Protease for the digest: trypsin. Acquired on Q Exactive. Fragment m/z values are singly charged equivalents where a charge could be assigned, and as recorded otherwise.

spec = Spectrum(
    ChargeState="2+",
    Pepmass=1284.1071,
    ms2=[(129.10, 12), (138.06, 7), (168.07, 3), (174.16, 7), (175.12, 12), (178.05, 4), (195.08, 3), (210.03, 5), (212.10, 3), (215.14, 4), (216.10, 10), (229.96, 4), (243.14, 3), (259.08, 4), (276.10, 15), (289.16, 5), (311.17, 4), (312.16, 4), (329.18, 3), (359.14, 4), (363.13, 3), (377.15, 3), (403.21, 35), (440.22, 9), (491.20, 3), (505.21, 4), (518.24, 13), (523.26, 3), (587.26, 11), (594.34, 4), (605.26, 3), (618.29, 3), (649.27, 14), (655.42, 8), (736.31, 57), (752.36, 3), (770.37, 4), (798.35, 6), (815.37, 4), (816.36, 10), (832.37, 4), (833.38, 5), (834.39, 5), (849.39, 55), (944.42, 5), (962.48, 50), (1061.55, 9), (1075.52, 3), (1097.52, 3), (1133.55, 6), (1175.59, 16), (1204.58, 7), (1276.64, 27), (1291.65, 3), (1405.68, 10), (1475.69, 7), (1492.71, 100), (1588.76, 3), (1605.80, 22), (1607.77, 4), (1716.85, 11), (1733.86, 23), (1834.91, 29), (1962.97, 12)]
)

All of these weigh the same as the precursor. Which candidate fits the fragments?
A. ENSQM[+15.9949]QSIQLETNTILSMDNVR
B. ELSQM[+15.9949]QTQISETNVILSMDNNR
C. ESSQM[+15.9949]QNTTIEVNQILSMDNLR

B
For the b and y ions, the match counts are 1 for A, 20 for B and 1 for C.

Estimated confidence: very strong
Fragment assignments: y1 = 175.12, a2 = 215.14, internal-SQ = 216.10, b2 = 243.14, internal-QM[+15.9949] = 276.10, y2 = 289.16, internal-LSQ-H2O = 311.17, b3-H2O = 312.16, internal-LSQ = 329.18, internal-M[+15.9949]QT-H2O = 359.14, internal-SQM[+15.9949] = 363.13, internal-M[+15.9949]QT = 377.15, y3 = 403.21, b4-H2O = 440.22, internal-SQM[+15.9949]Q = 491.20, internal-QM[+15.9949]QT = 505.21, y4 = 518.24, b5-H2O = 587.26, b5 = 605.26, y5 = 649.27, y6 = 736.31, b7-H2O = 816.36, y7-NH3 = 832.37, y7 = 849.39, b8-H2O = 944.42, y8 = 962.48, y9 = 1061.55, b9 = 1075.52, y10 = 1175.59, y11 = 1276.64, y12 = 1405.68, y13-NH3 = 1475.69, y13 = 1492.71, y14-NH3 = 1588.76, y14 = 1605.80, y15-NH3 = 1716.85, y15 = 1733.86, y16 = 1834.91, y17 = 1962.97